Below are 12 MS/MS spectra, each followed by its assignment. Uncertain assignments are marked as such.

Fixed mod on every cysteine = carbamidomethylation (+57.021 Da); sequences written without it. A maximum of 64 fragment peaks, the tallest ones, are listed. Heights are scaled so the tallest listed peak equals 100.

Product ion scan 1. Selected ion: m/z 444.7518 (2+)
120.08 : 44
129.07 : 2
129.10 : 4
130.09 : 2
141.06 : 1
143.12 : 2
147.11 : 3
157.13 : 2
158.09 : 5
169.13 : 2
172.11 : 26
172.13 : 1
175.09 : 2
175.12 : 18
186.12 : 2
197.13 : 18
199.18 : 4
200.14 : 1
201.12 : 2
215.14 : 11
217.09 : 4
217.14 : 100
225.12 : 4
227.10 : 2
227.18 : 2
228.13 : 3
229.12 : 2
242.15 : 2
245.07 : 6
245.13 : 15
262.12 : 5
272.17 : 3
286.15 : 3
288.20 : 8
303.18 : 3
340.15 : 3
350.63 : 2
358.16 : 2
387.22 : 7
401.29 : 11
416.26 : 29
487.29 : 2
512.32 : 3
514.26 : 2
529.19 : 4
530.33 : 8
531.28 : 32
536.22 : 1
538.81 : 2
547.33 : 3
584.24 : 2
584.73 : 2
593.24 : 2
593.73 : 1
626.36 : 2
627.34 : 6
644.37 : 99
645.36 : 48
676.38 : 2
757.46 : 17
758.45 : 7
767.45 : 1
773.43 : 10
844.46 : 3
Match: MIIDLQR
ID confidence: firm, 98%
Mods: none; Mass error: -0.9 ppm; Matched intensity: 55%; Organism: Caenorhabditis elegans; Order not fixed by the main ion series: none
Annotated peaks:
y1-NH3: 158.09
y1: 175.12
internal II-CO: 199.18
internal ID-CO: 201.12
a2: 217.14
internal II: 227.18
internal ID: 229.12
internal LQ: 242.15
b2: 245.13
y2-NH3: 286.15
y2: 303.18
y3: 416.26
y4-NH3: 514.26
y4: 531.28
y5-H2O: 626.36
y5-NH3: 627.34
y5: 644.37
y6: 757.46

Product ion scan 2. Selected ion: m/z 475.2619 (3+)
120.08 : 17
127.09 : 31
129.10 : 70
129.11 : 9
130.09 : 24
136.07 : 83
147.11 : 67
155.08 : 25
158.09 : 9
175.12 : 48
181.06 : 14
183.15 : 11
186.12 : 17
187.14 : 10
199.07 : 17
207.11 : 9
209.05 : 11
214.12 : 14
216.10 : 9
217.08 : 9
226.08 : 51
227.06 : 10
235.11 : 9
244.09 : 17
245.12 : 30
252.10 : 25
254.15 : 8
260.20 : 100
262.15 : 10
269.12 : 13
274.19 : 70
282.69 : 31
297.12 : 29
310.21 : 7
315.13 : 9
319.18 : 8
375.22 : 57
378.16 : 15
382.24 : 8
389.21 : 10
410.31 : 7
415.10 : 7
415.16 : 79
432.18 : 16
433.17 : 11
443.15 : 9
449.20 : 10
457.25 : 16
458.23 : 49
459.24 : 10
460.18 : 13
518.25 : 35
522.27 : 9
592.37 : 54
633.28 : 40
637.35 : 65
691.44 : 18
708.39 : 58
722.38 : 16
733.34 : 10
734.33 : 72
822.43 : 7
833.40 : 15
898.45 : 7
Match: none found

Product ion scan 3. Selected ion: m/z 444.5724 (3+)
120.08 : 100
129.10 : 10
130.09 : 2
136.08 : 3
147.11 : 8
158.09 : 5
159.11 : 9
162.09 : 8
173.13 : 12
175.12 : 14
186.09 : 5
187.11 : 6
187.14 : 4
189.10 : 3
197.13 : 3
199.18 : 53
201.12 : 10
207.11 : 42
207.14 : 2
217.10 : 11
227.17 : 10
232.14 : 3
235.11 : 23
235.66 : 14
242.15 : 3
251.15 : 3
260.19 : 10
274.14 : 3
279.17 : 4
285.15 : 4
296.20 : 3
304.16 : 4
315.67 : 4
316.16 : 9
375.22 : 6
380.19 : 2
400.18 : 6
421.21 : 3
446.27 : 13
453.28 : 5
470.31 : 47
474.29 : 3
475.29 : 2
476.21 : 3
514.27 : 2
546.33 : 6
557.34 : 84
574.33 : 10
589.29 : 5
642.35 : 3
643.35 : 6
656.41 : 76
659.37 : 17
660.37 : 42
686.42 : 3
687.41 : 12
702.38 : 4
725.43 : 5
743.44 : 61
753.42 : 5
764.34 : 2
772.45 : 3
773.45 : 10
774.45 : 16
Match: HLEIHLIGDER
ID confidence: tentative, 60%
Annotated peaks:
y1-NH3: 158.09
y1: 175.12
b2: 251.15
y2: 304.16
b5 2+: 315.67
b3: 380.19
y4: 476.21
y5: 589.29
y6: 702.38

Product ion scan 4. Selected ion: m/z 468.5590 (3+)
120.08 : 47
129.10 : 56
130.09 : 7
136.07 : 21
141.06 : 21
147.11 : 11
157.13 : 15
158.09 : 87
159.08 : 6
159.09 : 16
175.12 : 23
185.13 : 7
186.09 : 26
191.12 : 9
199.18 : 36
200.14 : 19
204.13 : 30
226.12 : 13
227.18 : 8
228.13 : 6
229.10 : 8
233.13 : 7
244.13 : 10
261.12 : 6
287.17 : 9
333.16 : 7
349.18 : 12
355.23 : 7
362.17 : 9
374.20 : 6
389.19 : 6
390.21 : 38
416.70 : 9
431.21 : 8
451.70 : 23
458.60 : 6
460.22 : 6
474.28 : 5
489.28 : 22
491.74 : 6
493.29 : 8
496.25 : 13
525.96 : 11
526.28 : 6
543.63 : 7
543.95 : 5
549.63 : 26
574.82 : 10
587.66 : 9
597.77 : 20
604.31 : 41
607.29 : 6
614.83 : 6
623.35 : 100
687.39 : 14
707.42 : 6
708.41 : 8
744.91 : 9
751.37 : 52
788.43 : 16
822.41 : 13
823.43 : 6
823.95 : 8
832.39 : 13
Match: ALM(+15.99)GIYDQFSSR
ID confidence: fair, 70%
Annotated peaks:
immonium F: 120.08
immonium Y: 136.07
a2: 157.13
y1-NH3: 158.09
y1: 175.12
b2: 185.13
y3: 349.18
b4: 389.19
y7 2+: 451.70
y4: 496.25
y5-NH3: 607.29

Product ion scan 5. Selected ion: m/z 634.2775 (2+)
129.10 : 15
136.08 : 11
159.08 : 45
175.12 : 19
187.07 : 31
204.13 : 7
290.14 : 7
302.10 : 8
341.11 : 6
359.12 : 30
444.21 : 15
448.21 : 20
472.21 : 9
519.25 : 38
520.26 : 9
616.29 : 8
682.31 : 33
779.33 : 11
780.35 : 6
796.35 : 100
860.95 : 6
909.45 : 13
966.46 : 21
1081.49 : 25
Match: EDGGRCKTCGK
ID confidence: speculative, 30%
Other contenders: EGDGRCKTCGK [speculative, 10%]
Annotated peaks for the leading candidate:
y1-H2O: 129.10
y2: 204.13
b3: 302.10
b4-H2O: 341.11
b4: 359.12
y7: 909.45
y8: 966.46

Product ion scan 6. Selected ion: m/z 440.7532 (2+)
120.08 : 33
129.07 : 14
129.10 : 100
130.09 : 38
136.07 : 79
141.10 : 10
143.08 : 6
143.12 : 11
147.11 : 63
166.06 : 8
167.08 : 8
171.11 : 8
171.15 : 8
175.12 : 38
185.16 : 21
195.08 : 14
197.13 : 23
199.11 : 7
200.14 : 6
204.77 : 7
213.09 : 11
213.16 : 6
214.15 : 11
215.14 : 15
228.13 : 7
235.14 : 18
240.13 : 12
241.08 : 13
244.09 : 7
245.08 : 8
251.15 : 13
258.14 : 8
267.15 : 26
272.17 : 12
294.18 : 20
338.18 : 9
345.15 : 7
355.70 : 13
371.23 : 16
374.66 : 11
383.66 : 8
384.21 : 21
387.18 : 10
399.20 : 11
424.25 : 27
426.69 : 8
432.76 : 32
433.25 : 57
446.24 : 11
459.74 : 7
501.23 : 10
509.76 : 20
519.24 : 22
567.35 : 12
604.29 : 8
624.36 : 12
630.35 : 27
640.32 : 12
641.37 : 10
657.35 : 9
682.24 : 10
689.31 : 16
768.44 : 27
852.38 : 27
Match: not identified

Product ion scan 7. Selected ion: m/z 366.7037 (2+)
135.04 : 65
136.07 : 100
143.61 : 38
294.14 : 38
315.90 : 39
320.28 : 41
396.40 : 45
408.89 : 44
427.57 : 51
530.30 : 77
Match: TTGQGIR
ID confidence: tentative, 50%
Annotated peaks:
y5: 530.30

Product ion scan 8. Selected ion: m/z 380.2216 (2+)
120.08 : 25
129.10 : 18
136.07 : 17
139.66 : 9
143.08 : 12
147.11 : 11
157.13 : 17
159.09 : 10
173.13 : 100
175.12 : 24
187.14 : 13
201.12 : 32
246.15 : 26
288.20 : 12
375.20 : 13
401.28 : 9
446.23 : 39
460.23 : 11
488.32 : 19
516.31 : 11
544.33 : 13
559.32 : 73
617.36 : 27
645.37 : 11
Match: SLLAEAR
ID confidence: good, 90%
Mods: none; Mass error: -0.0 ppm; Matched intensity: 56%; Organism: Caenorhabditis elegans; Order not fixed by the main ion series: S1-L2
Annotated peaks:
a2: 173.13
y1: 175.12
b2: 201.12
y2: 246.15
y3: 375.20
y4: 446.23
y5: 559.32

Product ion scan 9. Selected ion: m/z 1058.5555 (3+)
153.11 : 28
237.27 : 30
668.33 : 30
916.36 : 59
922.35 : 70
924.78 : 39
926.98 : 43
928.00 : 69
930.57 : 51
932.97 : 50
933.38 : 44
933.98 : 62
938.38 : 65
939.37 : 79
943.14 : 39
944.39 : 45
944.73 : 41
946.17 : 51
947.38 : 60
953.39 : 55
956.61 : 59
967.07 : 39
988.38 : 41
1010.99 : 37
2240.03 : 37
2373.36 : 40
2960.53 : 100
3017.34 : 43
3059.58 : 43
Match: no peptide assigned

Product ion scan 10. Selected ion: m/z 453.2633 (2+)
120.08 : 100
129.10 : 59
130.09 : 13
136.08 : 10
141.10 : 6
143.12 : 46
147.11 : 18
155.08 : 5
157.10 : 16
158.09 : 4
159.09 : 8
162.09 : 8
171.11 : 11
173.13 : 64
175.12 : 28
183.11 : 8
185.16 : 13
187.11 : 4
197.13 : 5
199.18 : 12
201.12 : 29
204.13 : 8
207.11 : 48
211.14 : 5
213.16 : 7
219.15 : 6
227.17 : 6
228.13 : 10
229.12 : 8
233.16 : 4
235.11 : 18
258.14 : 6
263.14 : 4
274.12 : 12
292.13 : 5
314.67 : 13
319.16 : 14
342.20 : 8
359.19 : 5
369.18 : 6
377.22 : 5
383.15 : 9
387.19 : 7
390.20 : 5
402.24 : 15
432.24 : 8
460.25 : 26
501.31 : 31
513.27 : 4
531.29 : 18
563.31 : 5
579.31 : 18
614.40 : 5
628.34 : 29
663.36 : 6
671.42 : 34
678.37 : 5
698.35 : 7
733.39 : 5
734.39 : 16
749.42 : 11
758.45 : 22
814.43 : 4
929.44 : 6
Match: FSGIVGGLR
ID confidence: good, 95%
Mods: none; Mass error: -1.1 ppm; Matched intensity: 35%; Organism: Caenorhabditis elegans; Order not fixed by the main ion series: G6-L8
Annotated peaks:
immonium F: 120.08
y1-NH3: 158.09
y1: 175.12
a2: 207.11
internal GGL: 228.13
b2: 235.11
internal SGI: 258.14
b3-H2O: 274.12
b3: 292.13
y4: 402.24
y5: 501.31
y6: 614.40
y7: 671.42
y8: 758.45

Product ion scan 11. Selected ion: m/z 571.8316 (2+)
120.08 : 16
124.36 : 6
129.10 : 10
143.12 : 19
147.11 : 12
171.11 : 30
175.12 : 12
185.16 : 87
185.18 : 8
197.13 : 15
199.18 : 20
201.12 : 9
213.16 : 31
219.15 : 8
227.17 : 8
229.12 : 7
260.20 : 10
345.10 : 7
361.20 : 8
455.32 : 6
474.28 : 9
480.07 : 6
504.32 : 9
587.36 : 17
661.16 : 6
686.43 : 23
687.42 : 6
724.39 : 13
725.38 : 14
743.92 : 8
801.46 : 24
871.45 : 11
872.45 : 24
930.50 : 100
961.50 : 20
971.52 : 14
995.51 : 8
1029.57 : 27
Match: IVEDVLLWR
ID confidence: firm, 99%
Mods: none; Mass error: -0.8 ppm; Matched intensity: 57%; Organism: Caenorhabditis elegans; Order not fixed by the main ion series: none
Annotated peaks:
y1: 175.12
a2: 185.16
internal LL-CO: 199.18
internal VE-CO: 201.12
b2: 213.16
internal LL: 227.17
internal VE: 229.12
y2: 361.20
y3: 474.28
y4: 587.36
y5: 686.43
y6: 801.46
y7: 930.50
y8: 1029.57

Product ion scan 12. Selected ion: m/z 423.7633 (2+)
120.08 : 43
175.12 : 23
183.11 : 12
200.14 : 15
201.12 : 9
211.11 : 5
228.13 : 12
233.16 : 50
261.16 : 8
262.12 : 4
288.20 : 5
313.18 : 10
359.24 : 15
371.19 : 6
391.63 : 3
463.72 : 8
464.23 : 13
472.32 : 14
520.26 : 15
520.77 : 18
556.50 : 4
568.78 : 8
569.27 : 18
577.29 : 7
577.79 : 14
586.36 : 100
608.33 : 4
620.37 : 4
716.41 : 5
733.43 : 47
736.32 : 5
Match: IFNIAIR
ID confidence: good, 90%
Other contenders: IFNALIR [speculative, 5%]
Mods: none; Mass error: -0.3 ppm; Matched intensity: 67%; Organism: Caenorhabditis elegans; Order not fixed by the main ion series: none
Annotated peaks for the leading candidate:
immonium F: 120.08
y1: 175.12
internal NI-CO: 200.14
internal NI: 228.13
a2: 233.16
b2: 261.16
internal FN: 262.12
y2: 288.20
y3: 359.24
y4: 472.32
y5: 586.36
y6-NH3: 716.41
y6: 733.43

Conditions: The sample was prepared from Caenorhabditis elegans. The sample: material: embryos; treatment: heat stress (26 °C); extract: GFP-Trap immunoprecipitation. Proteolysis: trypsin. Note that the data were acquired on Orbitrap Exploris 480 with HCD fragmentation.